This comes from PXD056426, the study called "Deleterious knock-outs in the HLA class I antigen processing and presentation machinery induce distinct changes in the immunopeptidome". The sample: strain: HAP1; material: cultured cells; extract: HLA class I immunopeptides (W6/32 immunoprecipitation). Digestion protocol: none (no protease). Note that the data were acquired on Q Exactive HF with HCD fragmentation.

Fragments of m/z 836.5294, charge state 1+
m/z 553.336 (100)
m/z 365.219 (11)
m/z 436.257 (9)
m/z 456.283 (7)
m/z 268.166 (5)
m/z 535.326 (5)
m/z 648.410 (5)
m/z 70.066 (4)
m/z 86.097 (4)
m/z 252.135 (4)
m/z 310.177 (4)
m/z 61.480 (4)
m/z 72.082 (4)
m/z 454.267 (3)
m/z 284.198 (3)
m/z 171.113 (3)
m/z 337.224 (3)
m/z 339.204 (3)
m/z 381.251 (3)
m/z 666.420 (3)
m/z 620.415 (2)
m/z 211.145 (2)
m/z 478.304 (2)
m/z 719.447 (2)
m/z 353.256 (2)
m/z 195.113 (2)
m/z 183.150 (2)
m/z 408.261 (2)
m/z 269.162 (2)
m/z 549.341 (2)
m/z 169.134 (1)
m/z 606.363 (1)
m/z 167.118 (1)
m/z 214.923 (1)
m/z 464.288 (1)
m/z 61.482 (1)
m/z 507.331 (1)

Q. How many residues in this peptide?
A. Its length is 9 residues.

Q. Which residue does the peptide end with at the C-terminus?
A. V, valine.

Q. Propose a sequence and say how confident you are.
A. VALPPGLAV
Est. probability: 98%

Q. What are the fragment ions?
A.
y6: 553.336
int LPPG: 365.219
int PPGLA: 436.257
y5: 456.283
int PGL: 268.166
b6: 535.326
b7: 648.410
imm. P: 70.066
imm. L/I: 86.097
int PPG: 252.135
imm. V: 72.082
b3: 284.198
b2: 171.113
int PGLA: 339.204
b4: 381.251
y7: 666.420
a7: 620.415
int LP: 211.145
b5: 478.304
b8: 719.447
a4: 353.256
int PP: 195.113
int LP-CO: 183.150
int PP-CO: 167.118
a6: 507.331